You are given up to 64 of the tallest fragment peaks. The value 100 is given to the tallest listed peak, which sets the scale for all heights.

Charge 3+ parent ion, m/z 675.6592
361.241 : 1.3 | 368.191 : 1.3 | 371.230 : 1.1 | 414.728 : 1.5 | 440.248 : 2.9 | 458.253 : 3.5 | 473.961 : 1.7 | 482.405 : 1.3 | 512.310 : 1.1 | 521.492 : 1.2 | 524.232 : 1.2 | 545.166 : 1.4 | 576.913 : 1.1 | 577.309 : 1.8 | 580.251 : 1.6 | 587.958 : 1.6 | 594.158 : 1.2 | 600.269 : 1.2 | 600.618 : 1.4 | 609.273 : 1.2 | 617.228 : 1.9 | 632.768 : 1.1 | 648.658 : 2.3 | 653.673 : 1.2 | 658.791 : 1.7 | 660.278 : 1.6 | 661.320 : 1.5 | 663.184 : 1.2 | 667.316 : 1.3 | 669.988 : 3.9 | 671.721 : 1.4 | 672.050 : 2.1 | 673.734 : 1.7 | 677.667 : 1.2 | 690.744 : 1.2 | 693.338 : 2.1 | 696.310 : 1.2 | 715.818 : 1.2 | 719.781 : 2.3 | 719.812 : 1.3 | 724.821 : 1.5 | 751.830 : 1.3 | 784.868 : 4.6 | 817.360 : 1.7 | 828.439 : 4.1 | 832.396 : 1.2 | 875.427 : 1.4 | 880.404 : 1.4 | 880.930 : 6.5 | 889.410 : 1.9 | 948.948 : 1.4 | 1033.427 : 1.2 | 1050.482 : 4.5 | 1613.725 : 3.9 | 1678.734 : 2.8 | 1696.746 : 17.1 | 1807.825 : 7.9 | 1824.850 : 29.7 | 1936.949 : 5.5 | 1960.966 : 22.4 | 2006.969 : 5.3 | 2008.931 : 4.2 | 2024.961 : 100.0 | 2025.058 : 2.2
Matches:
* SLKELQEM[Oxidation]DKDDESLTK (99%)
PTMs: oxidation on M8
Monoisotopic mass: 2023.9620 Da
Precursor error: -3.1 ppm
Backbone bonds with an ion: 9 of 16
Order not fixed by the main ion series: S1-L2, L5-E7, D9-D11, E13-S14, T16-K17
Matched peaks:
361.241 : 1.3 (y3) | 368.191 : 1.3 (none) | 371.230 : 1.1 (none) | 414.728 : 1.5 (b7 2+) | 440.248 : 2.9 (b4-H2O) | 458.253 : 3.5 (b4) | 473.961 : 1.7 (none) | 482.405 : 1.3 (none) | 512.310 : 1.1 (none) | 521.492 : 1.2 (none) | 524.232 : 1.2 (none) | 545.166 : 1.4 (none) | 576.913 : 1.1 (none) | 577.309 : 1.8 (y5) | 580.251 : 1.6 (none) | 587.958 : 1.6 (none) | 594.158 : 1.2 (none) | 600.269 : 1.2 (none) | 600.618 : 1.4 (none) | 609.273 : 1.2 (none) | 617.228 : 1.9 (none) | 632.768 : 1.1 (none) | 648.658 : 2.3 (none) | 653.673 : 1.2 (none) | 658.791 : 1.7 (b11-NH3 2+) | 660.278 : 1.6 (none) | 661.320 : 1.5 (none) | 663.184 : 1.2 (none) | 667.316 : 1.3 (b11 2+) | 669.988 : 3.9 (prec-NH3 3+) | 671.721 : 1.4 (none) | 672.050 : 2.1 (none) | 673.734 : 1.7 (none) | 677.667 : 1.2 (none) | 690.744 : 1.2 (none) | 693.338 : 2.1 (none) | 696.310 : 1.2 (none) | 715.818 : 1.2 (b12-H2O 2+) | 719.781 : 2.3 (none) | 719.812 : 1.3 (none) | 724.821 : 1.5 (b12 2+) | 751.830 : 1.3 (none) | 784.868 : 4.6 (none) | 817.360 : 1.7 (none) | 828.439 : 4.1 (b7) | 832.396 : 1.2 (none) | 875.427 : 1.4 (none) | 880.404 : 1.4 (b15-H2O 2+) | 880.930 : 6.5 (none) | 889.410 : 1.9 (b15 2+) | 948.948 : 1.4 (none) | 1033.427 : 1.2 (none) | 1050.482 : 4.5 (y9) | 1613.725 : 3.9 (none) | 1678.734 : 2.8 (y14-H2O) | 1696.746 : 17.1 (y14) | 1807.825 : 7.9 (y15-NH3) | 1824.850 : 29.7 (y15) | 1936.949 : 5.5 (none) | 1960.966 : 22.4 (none) | 2006.969 : 5.3 (none) | 2008.931 : 4.2 (none) | 2024.961 : 100.0 (prec) | 2025.058 : 2.2 (none)

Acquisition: The digesting enzyme was trypsin.